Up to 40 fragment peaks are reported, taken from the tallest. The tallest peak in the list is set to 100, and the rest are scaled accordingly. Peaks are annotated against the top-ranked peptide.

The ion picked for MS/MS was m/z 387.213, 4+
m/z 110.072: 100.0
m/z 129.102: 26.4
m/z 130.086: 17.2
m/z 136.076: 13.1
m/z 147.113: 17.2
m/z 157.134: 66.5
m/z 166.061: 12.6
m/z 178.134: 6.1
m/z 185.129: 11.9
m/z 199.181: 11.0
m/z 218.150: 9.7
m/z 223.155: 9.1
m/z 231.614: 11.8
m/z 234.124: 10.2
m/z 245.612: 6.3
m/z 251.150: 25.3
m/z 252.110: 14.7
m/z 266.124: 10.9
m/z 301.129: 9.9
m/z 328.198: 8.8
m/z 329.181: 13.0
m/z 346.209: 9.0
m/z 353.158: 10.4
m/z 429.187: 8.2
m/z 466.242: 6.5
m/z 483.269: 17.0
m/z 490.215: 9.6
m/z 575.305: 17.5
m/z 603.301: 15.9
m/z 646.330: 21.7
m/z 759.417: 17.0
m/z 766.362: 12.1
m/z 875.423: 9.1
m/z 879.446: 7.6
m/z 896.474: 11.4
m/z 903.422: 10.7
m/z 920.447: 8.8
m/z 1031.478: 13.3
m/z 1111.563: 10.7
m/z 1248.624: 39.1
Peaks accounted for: y_1 +K = 147.113, y_2 +A = 218.150, y_3 +Q = 346.209, y_4 +H = 483.269, y_5 +Y = 646.330, y_6 +L = 759.417, y_7 +H = 896.474, y_9 +NT = 1111.563, y_10 +H = 1248.624, b_2 +AL = 185.129, y_1-H2O = 129.102, y_1-NH3 = 130.086, y_3-H2O = 328.198, y_3-NH3 = 329.181, y_4-NH3 = 466.242, y_7-NH3 = 879.446, a_2 = 157.134, LH-CO internal = 223.155, LH internal = 251.150, HN internal = 252.110, HQ internal = 266.124, YH internal = 301.129, HNT internal = 353.158, YHQ internal = 429.187, HNTH internal = 490.215, Imm-H = 110.072, Imm-Y = 136.076
Leading candidate: ALLHNTHLYHQAK
ID confidence: firm, 99%
Alternatives: nothing close
Molecular formula: C70H108N22O18
Monoisotopic mass: 1544.8212 Da
Intensity explained: 78%
Backbone bonds with an ion: 10 of 12
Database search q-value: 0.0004
Residues the ladder does not order: A1-L2, N5-T6

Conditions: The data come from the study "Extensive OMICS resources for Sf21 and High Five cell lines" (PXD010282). Organisms in this study: Spodoptera frugiperda and Trichoplusia ni. Experimental condition: strain: Sf21; material: cells; extract: tryptic peptides, high pH reversed-phase prefractionated; method: MaxQuant Andromeda peak list, HCD FTMS. The peptides result from digestion with trypsin. These are deconvoluted peaks, so an ion of higher charge, the precursor included, can appear at its 1+ m/z.